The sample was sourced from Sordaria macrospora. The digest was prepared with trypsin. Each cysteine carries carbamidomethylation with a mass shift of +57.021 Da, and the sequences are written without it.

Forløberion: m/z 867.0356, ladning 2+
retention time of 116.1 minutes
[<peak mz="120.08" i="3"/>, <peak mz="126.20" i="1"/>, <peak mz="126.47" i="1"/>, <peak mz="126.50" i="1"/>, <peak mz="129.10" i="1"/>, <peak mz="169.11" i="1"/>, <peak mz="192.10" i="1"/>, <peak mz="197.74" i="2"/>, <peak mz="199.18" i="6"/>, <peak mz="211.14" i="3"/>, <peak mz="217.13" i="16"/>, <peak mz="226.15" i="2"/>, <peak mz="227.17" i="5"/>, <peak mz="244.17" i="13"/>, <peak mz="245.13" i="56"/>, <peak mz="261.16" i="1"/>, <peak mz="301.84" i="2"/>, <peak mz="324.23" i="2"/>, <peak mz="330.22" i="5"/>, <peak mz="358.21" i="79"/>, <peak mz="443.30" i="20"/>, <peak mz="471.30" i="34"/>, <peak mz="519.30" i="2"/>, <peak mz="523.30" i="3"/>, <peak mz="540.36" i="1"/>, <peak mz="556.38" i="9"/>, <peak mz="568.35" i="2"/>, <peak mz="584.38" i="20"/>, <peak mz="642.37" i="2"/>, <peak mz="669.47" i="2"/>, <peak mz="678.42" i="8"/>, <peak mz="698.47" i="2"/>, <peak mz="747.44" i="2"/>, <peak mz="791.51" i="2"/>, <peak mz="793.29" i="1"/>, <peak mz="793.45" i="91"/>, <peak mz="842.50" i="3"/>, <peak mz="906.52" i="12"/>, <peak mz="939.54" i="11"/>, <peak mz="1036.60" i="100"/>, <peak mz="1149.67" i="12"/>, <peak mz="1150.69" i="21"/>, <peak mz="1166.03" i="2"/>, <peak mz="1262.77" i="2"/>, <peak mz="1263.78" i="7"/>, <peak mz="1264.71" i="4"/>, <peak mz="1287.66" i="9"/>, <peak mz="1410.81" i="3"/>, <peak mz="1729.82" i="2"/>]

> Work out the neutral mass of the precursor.
1732.057 Da. Working: subtract the proton mass 1.00728 from the m/z, then multiply by 2.

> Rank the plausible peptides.
LLPFILPPSLGLLDPK (0.99)

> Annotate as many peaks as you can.
120.08	imm(F)
129.10	y1-H2O
199.18	a2
226.15	y2-H2O
227.17	b2
244.17	y2
324.23	b3
358.21	int(LPF)
443.30	a4
471.30	b4
556.38	a5
568.35	int(PFILP)
584.38	b5
642.37	y6
842.50	y8
939.54	y9
1036.60	y10
1149.67	y11
1262.77	y12

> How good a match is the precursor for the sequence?
m/z calculated: 867.0342. Resulting error: +1.6 ppm.

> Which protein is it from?
FAD/NAD(P)-binding domain-containing protein (SMACR_08516, A0A8S8ZU78), residues 282 to 297.

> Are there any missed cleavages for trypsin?
No missed sites.

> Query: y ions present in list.
y2, y6, y8, y9, y10, y11 and y12.